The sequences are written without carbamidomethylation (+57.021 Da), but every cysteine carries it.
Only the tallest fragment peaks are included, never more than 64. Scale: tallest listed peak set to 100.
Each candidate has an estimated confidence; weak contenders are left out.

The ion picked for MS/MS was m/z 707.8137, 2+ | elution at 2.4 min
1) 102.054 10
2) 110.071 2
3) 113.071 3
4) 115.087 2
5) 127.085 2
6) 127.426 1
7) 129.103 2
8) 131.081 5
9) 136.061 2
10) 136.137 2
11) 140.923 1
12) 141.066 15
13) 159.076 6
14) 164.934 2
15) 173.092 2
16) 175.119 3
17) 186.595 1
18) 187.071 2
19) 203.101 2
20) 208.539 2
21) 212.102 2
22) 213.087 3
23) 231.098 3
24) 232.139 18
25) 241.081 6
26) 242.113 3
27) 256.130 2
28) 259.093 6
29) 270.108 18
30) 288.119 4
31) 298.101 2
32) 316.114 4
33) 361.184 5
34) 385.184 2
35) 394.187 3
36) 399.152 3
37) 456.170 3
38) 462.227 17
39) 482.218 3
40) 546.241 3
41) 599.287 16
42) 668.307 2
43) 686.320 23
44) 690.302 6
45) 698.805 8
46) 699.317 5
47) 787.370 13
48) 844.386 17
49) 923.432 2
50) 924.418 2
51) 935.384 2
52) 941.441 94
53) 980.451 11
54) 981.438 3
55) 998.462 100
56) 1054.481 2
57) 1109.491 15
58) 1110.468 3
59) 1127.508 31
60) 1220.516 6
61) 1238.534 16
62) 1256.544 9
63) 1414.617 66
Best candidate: GTEEGPGTSHTEGR [0.99]
Modified residues: none
Calculated monoisotopic mass: 1413.6120 Da
Precursor error: +0.6 ppm
Cleavages seen: 12 of 13
Measured neutral mass: 1413.613 Da
Fragment assignments:
immonium E: 102.054
immonium H: 110.071
a2: 131.081
b2-H2O: 141.066
b2: 159.076
y1: 175.119
int EG: 187.071
int TE-CO: 203.101
int GPG: 212.102
int TE-H2O: 213.087
int TE: 231.098
y2: 232.139
int EE-H2O: 241.081
int PGT: 256.130
int EE: 259.093
b3-H2O: 270.108
b3: 288.119
int EEG-H2O: 298.101
int EEG: 316.114
y3: 361.184
y7-H2O^2: 385.184
y7^2: 394.187
b4-H2O: 399.152
b5-H2O: 456.170
y4: 462.227
y5: 599.287
y6-H2O: 668.307
y6: 686.320
p-H2O^2: 698.805
y7: 787.370
y8: 844.386
y9-H2O: 923.432
y9-NH3: 924.418
b10-H2O: 935.384
y9: 941.441
y10-H2O: 980.451
y10-NH3: 981.438
y10: 998.462
y11-H2O: 1109.491
y11-NH3: 1110.468
y11: 1127.508
y12-H2O: 1238.534
y12: 1256.544
p: 1414.617

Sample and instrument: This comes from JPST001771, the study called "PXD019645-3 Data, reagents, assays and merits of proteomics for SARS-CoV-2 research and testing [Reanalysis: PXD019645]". The digesting enzyme was trypsin. Measured on Orbitrap Fusion Lumos.